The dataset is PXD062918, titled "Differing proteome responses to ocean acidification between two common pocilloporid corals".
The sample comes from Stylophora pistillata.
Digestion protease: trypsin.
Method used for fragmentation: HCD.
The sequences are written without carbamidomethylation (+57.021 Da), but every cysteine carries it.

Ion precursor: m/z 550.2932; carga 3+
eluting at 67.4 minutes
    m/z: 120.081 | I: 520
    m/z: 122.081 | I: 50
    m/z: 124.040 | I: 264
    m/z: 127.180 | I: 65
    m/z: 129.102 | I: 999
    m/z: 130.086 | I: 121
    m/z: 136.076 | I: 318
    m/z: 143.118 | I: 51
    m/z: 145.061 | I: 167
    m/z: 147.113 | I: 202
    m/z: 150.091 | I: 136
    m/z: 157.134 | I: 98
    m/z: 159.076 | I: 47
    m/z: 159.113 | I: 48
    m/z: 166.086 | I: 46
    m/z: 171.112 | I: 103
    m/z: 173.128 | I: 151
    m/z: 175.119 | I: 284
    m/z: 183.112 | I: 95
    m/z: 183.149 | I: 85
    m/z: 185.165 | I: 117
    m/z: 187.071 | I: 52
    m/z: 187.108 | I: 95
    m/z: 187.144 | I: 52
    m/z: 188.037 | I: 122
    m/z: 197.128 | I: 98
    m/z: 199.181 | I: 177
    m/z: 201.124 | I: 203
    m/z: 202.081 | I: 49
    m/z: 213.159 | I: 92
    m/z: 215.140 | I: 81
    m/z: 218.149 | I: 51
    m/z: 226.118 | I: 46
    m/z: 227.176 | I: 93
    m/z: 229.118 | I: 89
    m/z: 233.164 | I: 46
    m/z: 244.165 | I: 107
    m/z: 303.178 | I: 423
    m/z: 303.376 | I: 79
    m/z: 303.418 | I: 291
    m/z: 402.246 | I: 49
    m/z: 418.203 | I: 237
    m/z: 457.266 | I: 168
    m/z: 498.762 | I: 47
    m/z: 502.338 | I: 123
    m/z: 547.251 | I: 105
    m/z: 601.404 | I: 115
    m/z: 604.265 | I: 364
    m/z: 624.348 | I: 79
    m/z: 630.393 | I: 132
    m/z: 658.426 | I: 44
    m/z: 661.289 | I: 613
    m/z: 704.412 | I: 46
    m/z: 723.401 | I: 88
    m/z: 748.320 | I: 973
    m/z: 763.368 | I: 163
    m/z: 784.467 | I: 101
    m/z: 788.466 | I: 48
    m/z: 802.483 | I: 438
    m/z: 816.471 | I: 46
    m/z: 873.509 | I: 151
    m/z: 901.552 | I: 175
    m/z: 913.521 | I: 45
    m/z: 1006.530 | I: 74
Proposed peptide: KLLFVGSGVSGGEDGAR
ID confidence: 0.99
Lower-ranked matches: none
Mods: none | Molecular formula: C71H117N21O24 | Monoisotopic mass: 1647.8580 Da | Error: -0.2 ppm | Intensity explained: 49% | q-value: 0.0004 | Protein: 6-phosphogluconate dehydrogenase, decarboxylating (PGD, A0A2B4S625) | Residues: 107-123 | Measured neutral mass: 1647.858 Da | Residues the ladder does not order: K1-F4, S7-G8, G15-A16
Ions assigned: 120.081 (imm F); 145.061 (internal-GS); 159.076 (internal-GE-CO); 159.113 (internal-VS-CO); 175.119 (y1); 187.071 (internal-GE); 187.108 (internal-VS); 199.181 (internal-LL-CO); 202.081 (internal-GSG); 227.176 (internal-LL); 303.178 (y3); 418.203 (y4); 502.338 (b4); 547.251 (y5); 601.404 (b5); 604.265 (y6); 658.426 (b6); 661.289 (y7); 748.320 (y8); 784.467 (b8-H2O); 802.483 (b8); 901.552 (b9)